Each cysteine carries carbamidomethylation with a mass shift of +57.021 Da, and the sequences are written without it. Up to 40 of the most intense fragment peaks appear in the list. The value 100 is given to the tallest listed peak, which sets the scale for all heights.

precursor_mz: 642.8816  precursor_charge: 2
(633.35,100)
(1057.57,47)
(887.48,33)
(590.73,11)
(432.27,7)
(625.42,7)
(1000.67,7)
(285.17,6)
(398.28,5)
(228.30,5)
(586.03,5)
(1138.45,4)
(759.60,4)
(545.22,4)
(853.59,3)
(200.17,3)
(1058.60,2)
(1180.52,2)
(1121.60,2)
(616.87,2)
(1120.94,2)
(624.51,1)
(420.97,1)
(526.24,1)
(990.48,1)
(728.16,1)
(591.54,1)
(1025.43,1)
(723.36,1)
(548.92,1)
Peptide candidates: {"NLGIQDVITALK": 0.99}
Chemical formula: C57H101N15O18
Mass error: +2.9 ppm
From protein: Carboxylesterase type B domain-containing protein (M408DRAFT_14228, A0A0C3BPZ3)
Taxon: Serendipita vermifera
Observed mass: 1283.749 Da
Ion assignments: y4 432.27 | y5 545.22 | y7 759.60 | y8 887.48 | y9 1000.67 | y10 1057.57 | y11++ 586.03 | b2 228.30 | b3 285.17 | b4 398.28 | b8 853.59 | b11 1138.45 | a2 200.17 | y10 13C 1058.60

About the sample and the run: Organism: Serendipita vermifera MAFF 305830. Sample details: method: 2D LC-MS/MS, LTQ Orbitrap. Enzyme: trypsin. MS2 resolution: low (0.5 m/z tolerance).